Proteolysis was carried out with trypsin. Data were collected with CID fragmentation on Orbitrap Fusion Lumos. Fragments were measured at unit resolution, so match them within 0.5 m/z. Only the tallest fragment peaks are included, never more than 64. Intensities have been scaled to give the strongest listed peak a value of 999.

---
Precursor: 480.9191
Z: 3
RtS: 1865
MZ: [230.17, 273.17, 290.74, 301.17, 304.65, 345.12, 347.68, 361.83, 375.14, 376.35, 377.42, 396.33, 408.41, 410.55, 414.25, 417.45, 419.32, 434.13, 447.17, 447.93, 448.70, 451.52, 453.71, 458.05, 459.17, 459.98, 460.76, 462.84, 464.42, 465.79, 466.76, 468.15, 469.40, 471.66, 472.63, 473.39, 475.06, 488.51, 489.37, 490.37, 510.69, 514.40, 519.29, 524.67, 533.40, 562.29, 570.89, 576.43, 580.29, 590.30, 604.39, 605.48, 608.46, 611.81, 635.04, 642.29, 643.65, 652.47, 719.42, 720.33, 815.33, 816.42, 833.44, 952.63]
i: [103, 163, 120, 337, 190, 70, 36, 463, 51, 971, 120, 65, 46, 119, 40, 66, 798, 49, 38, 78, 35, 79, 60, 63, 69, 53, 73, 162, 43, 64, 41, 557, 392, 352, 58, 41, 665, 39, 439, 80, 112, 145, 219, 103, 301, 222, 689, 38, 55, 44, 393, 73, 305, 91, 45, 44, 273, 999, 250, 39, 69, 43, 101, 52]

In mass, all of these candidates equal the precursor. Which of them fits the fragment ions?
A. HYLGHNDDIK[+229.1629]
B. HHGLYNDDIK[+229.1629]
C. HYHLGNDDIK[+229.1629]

Candidate A. The number of matched b and y ions is 18 for A, 13 for B and 15 for C.

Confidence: confident, 99%
Marked peaks: 273.17 (a2); 301.17 (b2); 304.65 (b5(2+)); 361.83 (b6(2+)); 376.35 (y1); 377.42 (y1 iso1); 396.33 (b3-18); 414.25 (b3); 417.45 (y5(2+)); 419.32 (b7(2+)); 475.06 (parent-18(3+)); 489.37 (y2); 490.37 (y2 iso1); 514.40 (y7(2+)); 533.40 (b9(2+)); 562.29 (y8-17(2+) or y8-18(2+)); 570.89 (y8(2+)); 590.30 (b5-18); 604.39 (y3); 605.48 (y3 iso1); 608.46 (b5); 652.47 (y9(2+)); 719.42 (y4); 720.33 (y4 iso1); 833.44 (y5)